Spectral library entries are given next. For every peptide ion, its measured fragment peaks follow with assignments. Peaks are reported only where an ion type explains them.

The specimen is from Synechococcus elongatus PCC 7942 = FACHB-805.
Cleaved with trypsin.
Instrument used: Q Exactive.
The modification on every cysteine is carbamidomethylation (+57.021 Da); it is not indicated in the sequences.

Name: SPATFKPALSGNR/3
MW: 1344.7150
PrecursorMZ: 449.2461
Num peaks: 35
112.087 48 immonium R-NH3
120.081 580 immonium F
141.102 259 internal-PA-CO
145.097 34 internal-AT-CO
157.097 466 a2+
157.133 83 internal-AL-CO
158.092 69 y1-NH3+
169.097 269 internal-PA
173.092 35 internal-AT
175.119 198 y1+
185.092 273 b2+
185.128 56 internal-AL
238.118 43 b3-H2O+
252.134 43 internal-PAT-H2O
256.129 76 b3+
270.144 88 internal-PAT
272.135 38 y2-NH3+
276.170 175 internal-FK
282.181 40 internal-PAL
339.166 26 b4-H2O+
346.183 110 y3+
357.698 92 y7++
416.188 37 y4-NH3+
420.234 35 y12+++
421.746 61 y8++
433.215 326 y4+
545.307 28 internal-PATFK
546.300 208 y5+
581.320 41 y11++
581.823 45 y11++ isotope
617.336 172 y6+
696.377 52 y7-H2O+
697.362 52 y7-NH3+
714.388 999 y7+
842.481 54 y8+
Conf.: 99%

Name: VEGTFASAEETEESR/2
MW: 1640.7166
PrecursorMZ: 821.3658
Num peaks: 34
102.055 146 immonium E
120.081 939 immonium F
158.092 41 y1-NH3+
159.076 103 internal-GT
169.061 96 internal-EG-H2O
175.119 219 y1+
187.071 70 internal-EG
201.123 612 a2+
219.112 42 internal-FA
221.128 102 internal-TF-CO
229.118 669 b2+
249.122 63 internal-TF
262.151 366 y2+
270.108 195 internal-EGT-H2O
286.139 229 b3+
288.118 153 internal-EGT
288.134 257 internal-GTF-H2O
306.144 115 internal-GTF
359.192 238 a4+
369.176 180 b4-H2O+
377.184 91 internal-GTFA
387.187 77 b4+
391.194 141 y3+
520.235 63 y4+
621.282 236 y5+
750.324 312 y6+
879.366 319 y7+
950.405 396 y8+
1019.419 97 y9-H2O+
1037.437 999 y9+
1090.453 75 y10-H2O+
1108.474 809 y10+
1255.544 465 y11+
1413.610 302 y13+
Conf.: 99%

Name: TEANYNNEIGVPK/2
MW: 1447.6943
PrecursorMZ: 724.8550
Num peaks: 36
101.108 36 immonium K
102.055 82 immonium E
129.102 185 y1-H2O+
130.086 58 y1-NH3+
136.076 178 immonium Y
147.113 171 y1+
158.092 29 internal-AN-CO
186.087 91 internal-AN
203.103 662 a2+
213.087 41 b2-H2O+
216.098 284 internal-NE-CO
226.155 134 y2-H2O+
227.139 23 y2-NH3+
229.093 45 internal-NN
231.097 659 b2+
244.093 36 internal-NE
244.165 999 y2+
250.119 50 internal-NY-CO
278.113 80 internal-NY
284.124 41 b3-H2O+
302.135 120 b3+
343.233 37 y3+
357.176 33 internal-NEI
358.136 83 internal-NNE
392.156 23 internal-NYN
400.255 138 y4+
414.197 46 internal-NEIG
471.218 30 internal-NNEI
513.340 87 y5+
521.199 23 internal-YNNE
579.238 28 b5+
756.422 48 y7+
870.465 88 y8+
1033.535 57 y9+
1147.579 40 y10+
1218.611 63 y11+
Conf.: 99%

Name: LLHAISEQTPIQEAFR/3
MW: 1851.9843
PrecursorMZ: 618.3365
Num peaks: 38
101.071 316 immonium Q
102.055 161 immonium E
110.072 463 immonium H
120.081 413 immonium F
158.092 103 y1-NH3+
171.113 165 internal-TP-CO
175.119 339 y1+
183.149 646 internal-PI-CO
189.087 61 internal-SE-CO
199.072 69 internal-SE-H2O
199.108 86 internal-TP
199.181 91 a2+
209.103 221 internal-HA
211.144 222 internal-PI
217.082 349 internal-SE
258.109 78 internal-EQ
305.161 79 y2-NH3+
316.661 88 y5-H2O++
322.187 353 y2+
330.165 73 internal-ISE
339.203 120 internal-PIQ
364.234 411 b3+
393.224 202 y3+
407.276 77 a4+
430.735 160 y7++
435.271 448 b4+
522.267 251 y4+
548.355 293 b5+
632.313 74 y5-H2O+
633.294 89 y5-NH3+
635.388 137 b6+
650.325 675 y5+
746.422 87 b7-H2O+
763.409 320 y6+
860.461 999 y7+
892.485 139 b8+
961.508 85 y8+
993.529 66 b9+
Conf.: 99%

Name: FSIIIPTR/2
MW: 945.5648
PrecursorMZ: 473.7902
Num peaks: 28
112.087 26 immonium R-NH3
120.081 999 immonium F
158.092 31 y1-NH3+
171.113 40 internal-PT-CO
173.128 176 internal-SI-CO
175.119 273 y1+
181.097 31 internal-PT-H2O
183.149 88 internal-IP-CO
199.108 60 internal-PT
199.180 189 internal-II-CO
201.123 80 internal-SI
207.113 287 a2+
211.144 26 internal-IP
217.097 106 b2-H2O+
227.175 110 internal-II
235.108 184 b2+
259.139 49 y2-NH3+
314.207 40 internal-SII
330.181 169 b3-H2O+
348.192 45 b3+
356.193 271 y3-NH3+
373.219 437 y3+
469.277 28 y4-NH3+
486.303 437 y4+
599.387 556 y5+
712.471 242 y6+
781.491 18 y7-H2O+
799.502 197 y7+
Conf.: 99%